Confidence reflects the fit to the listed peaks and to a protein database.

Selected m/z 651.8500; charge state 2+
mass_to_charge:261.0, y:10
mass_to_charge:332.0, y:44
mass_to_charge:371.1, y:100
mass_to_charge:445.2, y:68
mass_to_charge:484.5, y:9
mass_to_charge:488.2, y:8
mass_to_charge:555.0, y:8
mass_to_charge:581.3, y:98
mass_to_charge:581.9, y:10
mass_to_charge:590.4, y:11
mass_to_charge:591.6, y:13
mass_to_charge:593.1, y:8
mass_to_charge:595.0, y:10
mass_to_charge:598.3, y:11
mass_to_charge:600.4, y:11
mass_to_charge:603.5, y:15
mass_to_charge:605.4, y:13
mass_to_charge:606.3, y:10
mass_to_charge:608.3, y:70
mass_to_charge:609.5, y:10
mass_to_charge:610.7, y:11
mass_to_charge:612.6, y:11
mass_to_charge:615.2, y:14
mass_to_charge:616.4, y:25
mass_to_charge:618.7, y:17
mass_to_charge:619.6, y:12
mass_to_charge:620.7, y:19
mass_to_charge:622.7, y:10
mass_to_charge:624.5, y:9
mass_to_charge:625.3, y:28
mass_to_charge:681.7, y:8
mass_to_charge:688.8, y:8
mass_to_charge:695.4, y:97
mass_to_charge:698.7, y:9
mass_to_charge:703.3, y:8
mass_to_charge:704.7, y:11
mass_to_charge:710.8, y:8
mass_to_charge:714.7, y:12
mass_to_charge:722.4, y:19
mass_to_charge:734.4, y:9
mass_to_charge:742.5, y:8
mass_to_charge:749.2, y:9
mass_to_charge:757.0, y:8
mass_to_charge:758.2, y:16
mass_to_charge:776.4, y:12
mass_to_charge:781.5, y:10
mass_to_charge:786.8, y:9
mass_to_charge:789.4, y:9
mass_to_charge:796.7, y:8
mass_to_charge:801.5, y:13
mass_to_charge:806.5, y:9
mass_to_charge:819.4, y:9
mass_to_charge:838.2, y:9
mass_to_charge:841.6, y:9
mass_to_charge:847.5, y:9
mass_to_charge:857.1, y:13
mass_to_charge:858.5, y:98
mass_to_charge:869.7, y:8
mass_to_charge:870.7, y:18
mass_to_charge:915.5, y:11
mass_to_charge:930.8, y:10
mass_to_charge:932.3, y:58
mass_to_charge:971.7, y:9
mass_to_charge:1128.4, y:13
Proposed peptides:
1. [+27.9949]-TMALYNPIPVR (prob. 90%)
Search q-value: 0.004
Neutral mass: 1301.685 Da
Order taken from the database: T1-M2, P9-V10
Labelled peaks:
ion	m/z
y3+	371.1
y5+	581.3
y7+	858.5
y6+	695.4
b5+	608.3
b4+	445.2
b8+	932.3
b3+	332.0
b6+	722.4
b10+	1128.4
b2+	261.0
b7+	819.4

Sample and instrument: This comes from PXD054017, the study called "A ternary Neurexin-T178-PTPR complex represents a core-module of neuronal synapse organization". The study covers Mus musculus and Rattus norvegicus. The proteins were cleaved with trypsin. Fragmentation was done with CID. Fragments were measured at unit resolution, so match them within 0.5 m/z.